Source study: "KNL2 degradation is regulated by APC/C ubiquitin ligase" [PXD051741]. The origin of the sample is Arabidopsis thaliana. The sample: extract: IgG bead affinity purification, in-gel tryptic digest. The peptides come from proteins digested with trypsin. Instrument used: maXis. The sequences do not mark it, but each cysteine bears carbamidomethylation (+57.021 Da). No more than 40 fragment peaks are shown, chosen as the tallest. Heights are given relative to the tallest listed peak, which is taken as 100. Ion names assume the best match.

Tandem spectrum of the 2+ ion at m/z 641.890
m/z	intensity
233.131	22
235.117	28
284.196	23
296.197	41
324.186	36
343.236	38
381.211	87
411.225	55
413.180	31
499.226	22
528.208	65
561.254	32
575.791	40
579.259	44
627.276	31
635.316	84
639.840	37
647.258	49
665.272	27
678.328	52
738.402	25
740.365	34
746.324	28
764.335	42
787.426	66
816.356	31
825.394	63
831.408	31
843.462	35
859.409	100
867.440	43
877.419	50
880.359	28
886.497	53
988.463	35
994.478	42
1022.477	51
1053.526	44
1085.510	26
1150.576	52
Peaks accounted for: 343.236 y3, 787.426 y9, 886.497 y10, 284.196 b3
Top candidate: VLALVSASGAAPVK
P(correct): 90%
Could also be: n/a
Modified residues: none
Formula: C58H103N15O17
Bond coverage: 4 of 13
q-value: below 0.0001
Precursor neutral mass: 1281.765 Da
Stretches of unproven order: V1-A3, S6-A11, P12-K14